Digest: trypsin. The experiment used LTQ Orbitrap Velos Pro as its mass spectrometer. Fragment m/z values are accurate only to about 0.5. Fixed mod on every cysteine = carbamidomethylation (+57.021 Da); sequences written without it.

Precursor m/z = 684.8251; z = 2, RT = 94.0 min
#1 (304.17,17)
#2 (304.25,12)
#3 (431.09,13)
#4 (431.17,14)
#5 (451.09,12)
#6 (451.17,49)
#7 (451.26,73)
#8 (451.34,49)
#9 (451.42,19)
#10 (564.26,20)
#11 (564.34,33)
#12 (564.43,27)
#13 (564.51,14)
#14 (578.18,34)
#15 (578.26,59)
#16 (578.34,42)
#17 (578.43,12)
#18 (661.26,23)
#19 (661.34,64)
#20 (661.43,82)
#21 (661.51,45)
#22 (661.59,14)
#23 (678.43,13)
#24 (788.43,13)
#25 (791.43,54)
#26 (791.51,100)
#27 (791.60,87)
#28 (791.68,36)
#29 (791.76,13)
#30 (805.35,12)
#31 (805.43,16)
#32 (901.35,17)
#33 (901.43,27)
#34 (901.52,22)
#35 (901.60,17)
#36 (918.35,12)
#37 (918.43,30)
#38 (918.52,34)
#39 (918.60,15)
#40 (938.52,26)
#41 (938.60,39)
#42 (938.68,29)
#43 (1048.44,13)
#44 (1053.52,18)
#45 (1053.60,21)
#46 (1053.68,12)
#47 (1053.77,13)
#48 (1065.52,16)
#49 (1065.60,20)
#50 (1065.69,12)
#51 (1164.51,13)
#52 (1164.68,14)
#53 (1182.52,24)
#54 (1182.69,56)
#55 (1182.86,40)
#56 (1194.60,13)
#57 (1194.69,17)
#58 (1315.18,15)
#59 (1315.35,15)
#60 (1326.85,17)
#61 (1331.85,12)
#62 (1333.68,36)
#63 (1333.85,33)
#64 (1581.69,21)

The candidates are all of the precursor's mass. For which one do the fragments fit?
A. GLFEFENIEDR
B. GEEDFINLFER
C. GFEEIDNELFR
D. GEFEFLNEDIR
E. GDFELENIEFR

B. b and y ions matched to peaks: 1 for A, 14 for B, 5 for C, 2 for D and 6 for E.

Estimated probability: 99%
Fragment assignments:
  791.51 y6
  451.26 y3
  578.26 b5
  1182.69 y9
  938.60 y7
  918.52 b8
  564.34 y4
  901.43 b8-NH3
  1053.60 y8
  1065.60 b9
  304.17 y2
  1194.69 b10
  805.43 b7
  431.17 b4
  1164.68 y9-H2O
  1048.44 b9-NH3
  788.43 b7-NH3
  678.43 y5